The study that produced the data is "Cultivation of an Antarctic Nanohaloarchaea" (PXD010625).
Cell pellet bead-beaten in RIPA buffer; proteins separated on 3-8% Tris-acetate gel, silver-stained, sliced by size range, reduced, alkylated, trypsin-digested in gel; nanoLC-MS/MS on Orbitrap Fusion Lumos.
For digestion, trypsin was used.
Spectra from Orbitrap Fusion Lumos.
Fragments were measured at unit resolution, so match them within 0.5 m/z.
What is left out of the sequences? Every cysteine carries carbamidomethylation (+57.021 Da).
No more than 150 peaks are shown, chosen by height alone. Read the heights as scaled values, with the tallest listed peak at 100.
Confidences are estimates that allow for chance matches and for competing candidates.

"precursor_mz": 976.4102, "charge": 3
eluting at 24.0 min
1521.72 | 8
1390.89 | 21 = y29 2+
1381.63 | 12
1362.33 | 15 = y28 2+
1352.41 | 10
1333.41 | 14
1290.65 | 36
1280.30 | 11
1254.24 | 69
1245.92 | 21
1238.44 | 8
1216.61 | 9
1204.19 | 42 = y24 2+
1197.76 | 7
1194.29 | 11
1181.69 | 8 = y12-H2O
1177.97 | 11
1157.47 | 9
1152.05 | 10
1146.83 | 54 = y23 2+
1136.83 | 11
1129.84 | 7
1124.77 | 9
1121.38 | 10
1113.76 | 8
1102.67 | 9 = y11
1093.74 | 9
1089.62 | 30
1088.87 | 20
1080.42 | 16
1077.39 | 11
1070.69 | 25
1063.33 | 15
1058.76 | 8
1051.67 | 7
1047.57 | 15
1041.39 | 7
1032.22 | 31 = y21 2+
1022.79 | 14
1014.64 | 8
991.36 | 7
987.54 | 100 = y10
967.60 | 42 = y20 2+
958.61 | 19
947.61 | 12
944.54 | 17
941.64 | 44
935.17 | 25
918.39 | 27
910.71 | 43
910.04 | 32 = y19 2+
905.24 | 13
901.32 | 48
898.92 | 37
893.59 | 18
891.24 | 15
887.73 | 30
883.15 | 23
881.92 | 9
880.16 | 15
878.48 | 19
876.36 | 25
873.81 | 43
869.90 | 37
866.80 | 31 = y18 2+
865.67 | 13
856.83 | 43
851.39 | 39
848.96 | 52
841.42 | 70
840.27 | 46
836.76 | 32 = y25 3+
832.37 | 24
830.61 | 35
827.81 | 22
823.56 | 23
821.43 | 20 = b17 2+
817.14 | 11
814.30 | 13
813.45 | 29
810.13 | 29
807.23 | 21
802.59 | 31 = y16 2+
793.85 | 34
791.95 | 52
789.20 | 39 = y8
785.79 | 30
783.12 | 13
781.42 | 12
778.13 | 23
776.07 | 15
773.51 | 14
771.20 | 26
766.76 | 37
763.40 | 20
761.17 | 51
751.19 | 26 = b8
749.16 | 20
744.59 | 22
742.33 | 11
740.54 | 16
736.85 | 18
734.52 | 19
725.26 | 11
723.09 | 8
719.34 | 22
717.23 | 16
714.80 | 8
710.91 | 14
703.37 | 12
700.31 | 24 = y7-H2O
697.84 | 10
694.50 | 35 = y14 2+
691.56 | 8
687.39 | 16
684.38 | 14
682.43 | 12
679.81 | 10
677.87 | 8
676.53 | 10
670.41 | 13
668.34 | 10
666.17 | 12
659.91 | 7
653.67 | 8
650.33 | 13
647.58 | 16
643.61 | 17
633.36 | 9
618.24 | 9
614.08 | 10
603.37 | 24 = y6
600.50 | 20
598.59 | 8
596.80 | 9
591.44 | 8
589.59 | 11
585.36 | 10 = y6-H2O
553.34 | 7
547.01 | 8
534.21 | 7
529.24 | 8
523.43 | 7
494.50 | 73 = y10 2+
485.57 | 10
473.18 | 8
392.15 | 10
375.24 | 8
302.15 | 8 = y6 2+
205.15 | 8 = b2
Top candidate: FGGSATDDNEDSGATDTSPDPTADASGGRR
Certainty: 99%
Lower-ranked matches: nothing close
Mods: none | Monoisotopic mass: 2926.2085 Da | Share of listed intensity explained: 23% | Cleavages seen: 17 of 29